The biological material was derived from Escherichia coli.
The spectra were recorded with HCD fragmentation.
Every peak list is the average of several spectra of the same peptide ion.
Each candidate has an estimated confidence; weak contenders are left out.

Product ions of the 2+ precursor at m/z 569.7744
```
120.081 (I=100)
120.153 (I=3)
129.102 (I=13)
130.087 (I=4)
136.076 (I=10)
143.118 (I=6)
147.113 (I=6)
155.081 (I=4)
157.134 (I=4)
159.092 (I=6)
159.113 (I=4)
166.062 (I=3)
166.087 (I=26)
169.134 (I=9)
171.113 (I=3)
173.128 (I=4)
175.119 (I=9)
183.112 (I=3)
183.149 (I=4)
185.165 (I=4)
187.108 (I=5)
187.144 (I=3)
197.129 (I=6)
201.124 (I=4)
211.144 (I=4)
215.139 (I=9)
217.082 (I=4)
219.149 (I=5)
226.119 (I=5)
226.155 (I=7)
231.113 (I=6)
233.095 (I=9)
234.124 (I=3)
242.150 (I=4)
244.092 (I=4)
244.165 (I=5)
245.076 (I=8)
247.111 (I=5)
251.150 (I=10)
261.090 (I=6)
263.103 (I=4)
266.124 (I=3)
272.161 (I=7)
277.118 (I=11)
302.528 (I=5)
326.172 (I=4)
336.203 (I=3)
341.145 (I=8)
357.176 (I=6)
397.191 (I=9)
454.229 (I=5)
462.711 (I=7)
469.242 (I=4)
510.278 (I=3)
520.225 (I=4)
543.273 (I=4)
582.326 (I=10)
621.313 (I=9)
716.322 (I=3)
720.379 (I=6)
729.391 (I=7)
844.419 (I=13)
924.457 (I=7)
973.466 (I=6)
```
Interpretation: KPQDLFDEF 99%
Theoretical neutral mass: 1137.5342 Da
Explained intensity: 44%
Matched peaks: 120.081: immonium F, 166.087: y1, 226.119: b4-H2O++, 226.155: b2, 277.118: y2-H2O, 336.203: b3-H2O, 341.145: int(PQD), 357.176: int(QDL), 454.229: int(PQDL), 469.242: b4, 582.326: b5, 716.322: int(PQDLFD), 729.391: b6, 844.419: b7, 973.466: b8